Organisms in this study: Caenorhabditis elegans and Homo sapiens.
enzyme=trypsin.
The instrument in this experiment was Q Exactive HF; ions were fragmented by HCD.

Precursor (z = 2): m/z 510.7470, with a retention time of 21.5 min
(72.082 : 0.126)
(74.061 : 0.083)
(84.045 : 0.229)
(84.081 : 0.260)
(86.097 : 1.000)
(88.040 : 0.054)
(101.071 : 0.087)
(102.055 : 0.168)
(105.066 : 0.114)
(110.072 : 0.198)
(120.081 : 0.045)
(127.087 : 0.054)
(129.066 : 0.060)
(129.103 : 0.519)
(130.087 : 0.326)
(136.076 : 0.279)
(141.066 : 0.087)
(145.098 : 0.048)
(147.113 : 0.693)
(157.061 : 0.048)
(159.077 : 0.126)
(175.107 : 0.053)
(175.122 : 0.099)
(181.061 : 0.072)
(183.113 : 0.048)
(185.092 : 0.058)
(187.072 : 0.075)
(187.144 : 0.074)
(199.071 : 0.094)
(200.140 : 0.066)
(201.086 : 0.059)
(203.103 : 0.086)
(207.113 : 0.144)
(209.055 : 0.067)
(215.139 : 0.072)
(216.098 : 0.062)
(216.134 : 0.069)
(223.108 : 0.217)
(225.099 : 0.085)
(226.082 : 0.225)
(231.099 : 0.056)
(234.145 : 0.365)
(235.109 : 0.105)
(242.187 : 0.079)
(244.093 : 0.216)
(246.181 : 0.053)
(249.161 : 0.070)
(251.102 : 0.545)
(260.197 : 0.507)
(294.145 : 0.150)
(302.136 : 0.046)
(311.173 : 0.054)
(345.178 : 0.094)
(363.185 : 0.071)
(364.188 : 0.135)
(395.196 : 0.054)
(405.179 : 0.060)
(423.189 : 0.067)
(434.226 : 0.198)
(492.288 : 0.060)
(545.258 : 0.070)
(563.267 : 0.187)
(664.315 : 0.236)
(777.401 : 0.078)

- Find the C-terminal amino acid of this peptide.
  Residue: lysine (K).

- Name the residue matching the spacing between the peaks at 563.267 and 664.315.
  The residue mass of threonine (T) is 101.048, which matches the gap of 101.048.

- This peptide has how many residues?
  9 amino acid residues.

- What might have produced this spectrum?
  ENLTEAESK
Estimated confidence: almost certain, 99%

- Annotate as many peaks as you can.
  74.061 imm T, 84.045 imm E-H2O, 84.081 imm K-NH3, 86.097 imm L/I, 102.055 a1, 129.103 y1-H2O, 130.087 y1-NH3, 147.113 y1, 187.144 int LT-CO, 201.086 int EA, 203.103 int TE-CO, 215.139 int LT, 216.098 a2, 216.134 y2-H2O, 226.082 b2-H2O, 231.099 int TE, 234.145 y2, 244.093 b2, 302.136 int TEA, 345.178 y3-H2O, 363.185 y3, 434.226 y4, 545.258 y5-H2O, 563.267 y5, 664.315 y6, 777.401 y7